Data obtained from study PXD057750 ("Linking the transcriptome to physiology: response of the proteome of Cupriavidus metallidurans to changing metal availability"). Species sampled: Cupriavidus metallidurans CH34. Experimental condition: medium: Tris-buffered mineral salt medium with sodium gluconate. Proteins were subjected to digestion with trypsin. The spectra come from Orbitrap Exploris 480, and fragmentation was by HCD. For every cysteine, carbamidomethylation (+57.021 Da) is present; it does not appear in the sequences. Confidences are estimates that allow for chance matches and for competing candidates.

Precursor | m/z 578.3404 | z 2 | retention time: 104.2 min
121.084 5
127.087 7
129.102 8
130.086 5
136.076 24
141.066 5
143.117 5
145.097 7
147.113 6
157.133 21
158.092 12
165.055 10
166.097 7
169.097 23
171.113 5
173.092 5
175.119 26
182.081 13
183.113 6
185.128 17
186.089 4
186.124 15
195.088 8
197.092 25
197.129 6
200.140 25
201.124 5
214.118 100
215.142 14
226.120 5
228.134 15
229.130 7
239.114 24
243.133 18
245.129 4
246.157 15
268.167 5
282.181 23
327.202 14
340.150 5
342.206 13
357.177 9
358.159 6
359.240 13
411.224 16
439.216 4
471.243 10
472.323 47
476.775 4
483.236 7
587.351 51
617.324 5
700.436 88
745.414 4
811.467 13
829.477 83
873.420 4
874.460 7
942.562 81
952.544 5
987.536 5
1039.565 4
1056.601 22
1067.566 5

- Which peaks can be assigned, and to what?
  214.12 [b2]; 700.44 [y6]; 829.48 [y7]; 942.56 [y8]; 587.35 [y5]; 472.32 [y4]; 175.12 [y1]; 197.09 [b2-NH3]; 200.14 [internal-NL-CO]; 1056.60 [y9]; 157.13 [internal-IA-CO]; 243.13 [internal-LE]; 185.13 [internal-IA]; 186.12 [a2]; 228.13 [internal-NL]; 246.16 [y2]; 327.20 [b3]; 359.24 [y3]; 342.21 [y6-NH3++]; 811.47 [y7-H2O]; 158.09 [y1-NH3]; 471.24 [internal-LEID]; 357.18 [internal-NLE]; 229.13 [y2-NH3]; 358.16 [internal-EID]; 340.15 [internal-EID-H2O]; 439.22 [b4-NH3]

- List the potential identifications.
  VNLEIDLIAR
Conf.: 99%

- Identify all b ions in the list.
  b2 and b3.

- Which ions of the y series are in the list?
  y1, y2, y3, y4, y5, y6, y7, y8 and y9.

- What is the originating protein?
  Riboflavin synthase (ribC, Q1LJW4), residues 184 to 193.

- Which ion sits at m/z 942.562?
  The signal at m/z 942.562 is annotated y8: the last 8 residues (LEIDLIAR), charge 1+.